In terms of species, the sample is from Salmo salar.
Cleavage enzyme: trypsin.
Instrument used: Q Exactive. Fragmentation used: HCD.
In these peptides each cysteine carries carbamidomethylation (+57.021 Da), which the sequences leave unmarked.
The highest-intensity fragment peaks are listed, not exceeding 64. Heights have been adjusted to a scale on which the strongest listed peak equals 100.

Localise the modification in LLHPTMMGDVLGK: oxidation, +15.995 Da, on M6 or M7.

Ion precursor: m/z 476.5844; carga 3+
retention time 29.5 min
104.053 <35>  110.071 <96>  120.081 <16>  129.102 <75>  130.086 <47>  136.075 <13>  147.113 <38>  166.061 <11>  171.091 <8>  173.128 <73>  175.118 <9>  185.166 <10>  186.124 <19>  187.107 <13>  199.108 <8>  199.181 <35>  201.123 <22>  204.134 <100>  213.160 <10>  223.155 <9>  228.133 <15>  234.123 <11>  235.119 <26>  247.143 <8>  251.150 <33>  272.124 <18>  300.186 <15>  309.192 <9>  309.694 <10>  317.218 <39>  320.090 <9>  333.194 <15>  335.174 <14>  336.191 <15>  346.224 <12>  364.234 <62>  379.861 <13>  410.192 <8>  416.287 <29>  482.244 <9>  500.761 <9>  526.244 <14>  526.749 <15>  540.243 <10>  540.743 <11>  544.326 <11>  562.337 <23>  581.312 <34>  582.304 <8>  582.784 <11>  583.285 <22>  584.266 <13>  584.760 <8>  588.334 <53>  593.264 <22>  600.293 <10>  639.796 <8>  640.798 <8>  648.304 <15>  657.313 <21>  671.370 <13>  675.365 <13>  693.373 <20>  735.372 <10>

Site assignment: M7 (LLHPTMM(ox)GDVLGK). b6 at 693.373 and y7 at 735.372 can be matched with the modification on M7, but not with it on M6.

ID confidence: 98%
Ion assignments: 104.053 [imm M], 110.071 [imm H], 129.102 [y1-18], 130.086 [y1-17], 147.113 [y1], 185.166 [int. VL-28], 186.124 [y2-18], 187.107 [y2-17], 199.108 [int. PT], 199.181 [a2], 204.134 [y2], 213.160 [int. VL], 223.155 [int. LH-28], 235.119 [int. HP], 251.150 [int. LH], 272.124 [int. GDV], 317.218 [y3], 320.090 [int. M(ox)GD], 346.224 [b3-18], 364.234 [b3], 416.287 [y4], 544.326 [b5-18], 562.337 [b5], 588.334 [y6], 671.370 [y7-64], 675.365 [b6-18], 693.373 [b6], 735.372 [y7]